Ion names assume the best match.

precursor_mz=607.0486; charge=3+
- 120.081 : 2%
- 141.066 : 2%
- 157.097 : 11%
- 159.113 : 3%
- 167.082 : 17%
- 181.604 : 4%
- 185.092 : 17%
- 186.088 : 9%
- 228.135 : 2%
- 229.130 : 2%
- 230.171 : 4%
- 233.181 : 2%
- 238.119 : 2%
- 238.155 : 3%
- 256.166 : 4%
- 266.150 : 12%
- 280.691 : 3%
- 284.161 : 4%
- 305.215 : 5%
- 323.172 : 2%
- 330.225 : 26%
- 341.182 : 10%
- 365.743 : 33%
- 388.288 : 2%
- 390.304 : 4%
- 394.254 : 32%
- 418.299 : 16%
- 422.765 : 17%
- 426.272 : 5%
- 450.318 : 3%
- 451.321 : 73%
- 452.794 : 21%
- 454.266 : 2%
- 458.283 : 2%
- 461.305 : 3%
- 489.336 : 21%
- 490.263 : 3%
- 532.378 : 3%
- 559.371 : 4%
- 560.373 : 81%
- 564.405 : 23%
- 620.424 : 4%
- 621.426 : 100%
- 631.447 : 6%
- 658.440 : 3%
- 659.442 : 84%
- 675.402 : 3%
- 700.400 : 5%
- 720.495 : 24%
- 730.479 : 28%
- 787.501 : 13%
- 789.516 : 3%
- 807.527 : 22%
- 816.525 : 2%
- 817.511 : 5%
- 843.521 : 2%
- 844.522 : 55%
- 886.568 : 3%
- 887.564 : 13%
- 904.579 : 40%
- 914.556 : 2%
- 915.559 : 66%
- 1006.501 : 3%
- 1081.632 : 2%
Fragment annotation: 451.321 y1+, 564.405 y2+, 621.426 y3+, 720.495 y4+, 807.527 y5+, 904.579 y6+, 452.794 y6++, 418.299 b1+, 489.336 b2+, 560.373 b3+, 659.442 b4+, 730.479 b5+, 787.501 b6+, 844.522 b7+, 915.559 b8+, 789.516 y5-H2O+, 886.568 y6-H2O+, 1081.632 b10-H2O+, 390.304 a1+, 532.378 a3+, 631.447 a4+, 816.525 a7+, 887.564 a8+, 157.097 VG internal, 167.082 PS-H2O internal, 185.092 PS internal, 186.088 AGG internal, 228.135 VAG internal, 266.150 PSV-H2O internal, 284.161 PSV internal, 341.182 PSVG internal, 454.266 PSVGI internal, 305.215 intact tag
Candidates:
#1 (+304.21)-LAAVAGGAPSVGIK(+304.21) (confidence 99%)
Theoretical neutral mass: 1818.1224 Da
Error: +0.9 ppm
Matched intensity: 81%
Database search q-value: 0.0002
Protein's organism: Mus musculus
Observed mass: 1818.124 Da
Specificity: one end was not made by the enzyme

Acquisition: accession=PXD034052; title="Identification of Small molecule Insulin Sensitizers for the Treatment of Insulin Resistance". Sample: Mus musculus. The protease used was trypsin. Measured on Orbitrap Eclipse (HCD).